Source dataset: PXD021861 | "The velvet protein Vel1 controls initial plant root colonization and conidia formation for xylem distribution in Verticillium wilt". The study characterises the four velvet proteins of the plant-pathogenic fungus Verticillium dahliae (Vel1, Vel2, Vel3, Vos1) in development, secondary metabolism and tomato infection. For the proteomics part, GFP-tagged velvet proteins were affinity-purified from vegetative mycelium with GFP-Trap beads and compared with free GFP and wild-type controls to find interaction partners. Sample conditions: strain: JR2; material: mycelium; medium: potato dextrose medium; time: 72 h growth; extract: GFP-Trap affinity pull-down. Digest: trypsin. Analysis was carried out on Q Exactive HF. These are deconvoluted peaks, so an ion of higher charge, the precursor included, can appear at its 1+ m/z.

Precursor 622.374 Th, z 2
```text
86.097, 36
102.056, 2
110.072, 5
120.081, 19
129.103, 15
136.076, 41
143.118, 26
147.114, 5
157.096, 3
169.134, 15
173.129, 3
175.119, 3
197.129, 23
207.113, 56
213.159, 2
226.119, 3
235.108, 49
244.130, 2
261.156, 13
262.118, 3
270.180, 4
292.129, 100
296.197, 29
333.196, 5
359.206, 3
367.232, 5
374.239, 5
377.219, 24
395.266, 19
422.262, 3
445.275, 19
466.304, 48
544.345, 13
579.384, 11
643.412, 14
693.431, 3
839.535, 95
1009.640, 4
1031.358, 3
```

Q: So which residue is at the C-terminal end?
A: Lysine, K.

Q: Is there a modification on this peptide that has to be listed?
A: No modifications to list.

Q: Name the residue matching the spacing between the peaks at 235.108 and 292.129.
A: Gap of 57.021 observed, consistent with residue mass 57.021 for glycine (G).

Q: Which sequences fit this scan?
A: AYGIPVVVAINK [almost certain, 99%]

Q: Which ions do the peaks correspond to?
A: 86.097 (imm L/I); 129.103 (y1-18); 136.076 (imm Y); 147.114 (y1); 169.134 (PV-28 internal); 197.129 (PV internal); 207.113 (a2); 235.108 (b2); 244.130 (y2-17); 261.156 (y2); 270.180 (VVA internal); 292.129 (b3); 296.197 (PVV internal); 367.232 (GIPV internal); 374.239 (y3); 395.266 (PVVV internal); 445.275 (y4); 466.304 (PVVVA internal); 544.345 (y5); 579.384 (PVVVAI internal); 643.412 (y6); 839.535 (y8); 1009.640 (y10)

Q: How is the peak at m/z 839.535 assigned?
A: The peak at m/z 839.535 belongs to y8, i.e. the last 8 residues (PVVVAINK), charge 1+.

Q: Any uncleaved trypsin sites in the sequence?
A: None present.